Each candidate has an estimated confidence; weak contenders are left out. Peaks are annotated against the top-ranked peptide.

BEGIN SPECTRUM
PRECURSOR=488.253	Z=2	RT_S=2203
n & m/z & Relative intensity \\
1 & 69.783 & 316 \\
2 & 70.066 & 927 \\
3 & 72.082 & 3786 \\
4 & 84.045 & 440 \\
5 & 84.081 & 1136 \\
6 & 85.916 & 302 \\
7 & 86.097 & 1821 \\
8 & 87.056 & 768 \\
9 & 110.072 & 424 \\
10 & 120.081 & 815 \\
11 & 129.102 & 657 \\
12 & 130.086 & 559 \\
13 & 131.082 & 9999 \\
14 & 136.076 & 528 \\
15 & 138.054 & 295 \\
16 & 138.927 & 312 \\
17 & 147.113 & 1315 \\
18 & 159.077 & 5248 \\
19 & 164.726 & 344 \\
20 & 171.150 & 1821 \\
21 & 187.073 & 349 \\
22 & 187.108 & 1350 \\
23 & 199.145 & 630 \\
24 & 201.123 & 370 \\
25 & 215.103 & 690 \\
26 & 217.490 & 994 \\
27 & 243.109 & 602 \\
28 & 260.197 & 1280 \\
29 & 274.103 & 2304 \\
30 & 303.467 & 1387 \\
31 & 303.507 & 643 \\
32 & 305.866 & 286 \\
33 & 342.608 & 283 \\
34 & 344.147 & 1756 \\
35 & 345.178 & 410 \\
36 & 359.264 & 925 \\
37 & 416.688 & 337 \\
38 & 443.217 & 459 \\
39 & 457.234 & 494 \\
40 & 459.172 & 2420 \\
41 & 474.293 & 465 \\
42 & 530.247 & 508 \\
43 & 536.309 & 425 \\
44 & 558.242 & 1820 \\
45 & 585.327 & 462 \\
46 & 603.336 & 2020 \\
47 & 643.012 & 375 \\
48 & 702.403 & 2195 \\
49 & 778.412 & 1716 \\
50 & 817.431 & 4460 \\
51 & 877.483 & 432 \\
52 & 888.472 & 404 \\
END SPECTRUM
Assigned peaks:
72.082 → Imm-V
84.045 → Imm-E-H2O
84.081 → Imm-K-NH3
86.097 → Imm-L/I
129.102 → y1-H2O+
130.086 → y1-NH3+
131.082 → a2+
147.113 → y1+
159.077 → b2+
187.073 → internal AD
187.108 → internal DV-CO
215.103 → internal DV
260.197 → y2+
274.103 → b3+
344.147 → internal DVE
359.264 → y3+
443.217 → internal VEDV
459.172 → internal DVED
474.293 → y4+
585.327 → y5-H2O+
603.336 → y5+
702.403 → y6+
817.431 → y7+
888.472 → y8+
Peptide call: SADVEDVIK - 0.99
Modified residues: none
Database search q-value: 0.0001
Measured neutral mass: 974.491 Da
Residues whose order the peaks leave open: none

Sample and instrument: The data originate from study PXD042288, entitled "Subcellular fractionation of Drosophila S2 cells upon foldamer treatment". Source species: Drosophila melanogaster. Recorded for this sample: material: cultured cells; medium: Schneider's Drosophila medium; time: 48 h. The proteins had been digested by trypsin. Fragmentation by HCD; spectra measured on Q Exactive HF.